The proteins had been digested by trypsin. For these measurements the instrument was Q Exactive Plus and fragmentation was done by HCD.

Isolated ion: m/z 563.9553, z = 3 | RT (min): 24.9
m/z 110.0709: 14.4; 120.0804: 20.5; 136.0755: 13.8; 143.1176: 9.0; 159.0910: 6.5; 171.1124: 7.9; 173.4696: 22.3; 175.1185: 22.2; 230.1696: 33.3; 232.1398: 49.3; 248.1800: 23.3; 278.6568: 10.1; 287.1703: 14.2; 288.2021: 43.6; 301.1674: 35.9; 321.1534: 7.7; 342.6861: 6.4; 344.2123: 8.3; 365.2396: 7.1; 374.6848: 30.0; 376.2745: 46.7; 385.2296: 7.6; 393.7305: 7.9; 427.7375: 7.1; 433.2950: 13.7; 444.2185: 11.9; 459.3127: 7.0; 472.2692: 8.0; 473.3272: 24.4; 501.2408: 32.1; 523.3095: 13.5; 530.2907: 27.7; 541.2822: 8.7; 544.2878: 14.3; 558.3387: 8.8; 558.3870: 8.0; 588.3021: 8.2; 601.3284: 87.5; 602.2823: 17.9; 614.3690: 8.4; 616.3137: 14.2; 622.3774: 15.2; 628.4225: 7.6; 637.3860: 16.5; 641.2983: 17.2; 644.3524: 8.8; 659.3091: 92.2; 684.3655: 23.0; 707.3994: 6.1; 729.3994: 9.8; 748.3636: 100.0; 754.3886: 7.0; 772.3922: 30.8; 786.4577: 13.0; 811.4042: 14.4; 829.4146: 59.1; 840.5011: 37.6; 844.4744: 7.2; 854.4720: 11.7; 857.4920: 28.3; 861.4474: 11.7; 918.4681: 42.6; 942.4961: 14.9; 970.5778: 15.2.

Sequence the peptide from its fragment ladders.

The 3+ precursor ion, m/z 563.9553, has neutral mass 1688.844 Da.

Reading the y ions from the C-terminus, with water plus a proton (19.018) as the start:
y1 175.1185: +156.1007 = R
y2 232.1398: +57.0213 = G
y4 444.2185: +212.0787 = a gap, perhaps D + P
y5 501.2408: +57.0223 = G
y6 602.2823: +101.0415 = T
y7 659.3091: +57.0268 = G
y8 772.3922: +113.0831 = L/I
y9 829.4146: +57.0224 = G
y10 942.4961: +113.0815 = L/I
Mass difference, last y ion to MH+: 747.36 = a stretch that the mass alone does not identify

b series, N-terminal end first, starting from the mass of a proton (1.007):
b1 344.2123: +343.2050 = N with the terminal +229.16
b2 530.2907: +186.0784 = W
b3 601.3284: +71.0377 = A
b4 748.3636: +147.0352 = M(+15.99)
b5 861.4474: +113.0838 = L/I
b6 918.4681: +57.0207 = G

Combined: [+229.1629]-NWAM[+15.9949]LGLGTG(212.0787 Da)GR. These steps give only the mass of each gap. L stands for leucine or isoleucine, which have the same mass.

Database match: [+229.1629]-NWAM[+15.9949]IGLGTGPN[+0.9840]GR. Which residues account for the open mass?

212.0787 = PN[+0.9840] (calculated 212.080)
Peptide mass: 1688.851 Da (calculated).

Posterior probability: 98%
Explained peaks: y1+ 175.1185 | y2+ 232.1398 | y4+ 444.2185 | y5+ 501.2408 | y6+ 602.2823 | y7+ 659.3091 | y8+ 772.3922 | y9+ 829.4146 | y10+ 942.4961 | b1+ 344.2123 | b2+ 530.2907 | b3+ 601.3284 | b4+ 748.3636 | b5+ 861.4474 | b6+ 918.4681 | y7-H2O+ 641.2983 | y7-H2O++ 321.1534 | y8-H2O+ 754.3886 | y9-H2O+ 811.4042 | b4-CH4SO+ 684.3655 | b6-CH4SO+ 854.4720 | internal IG-CO 143.1176 | internal IG 171.1124 | immonium W 159.0910 | cleaved tag 230.1696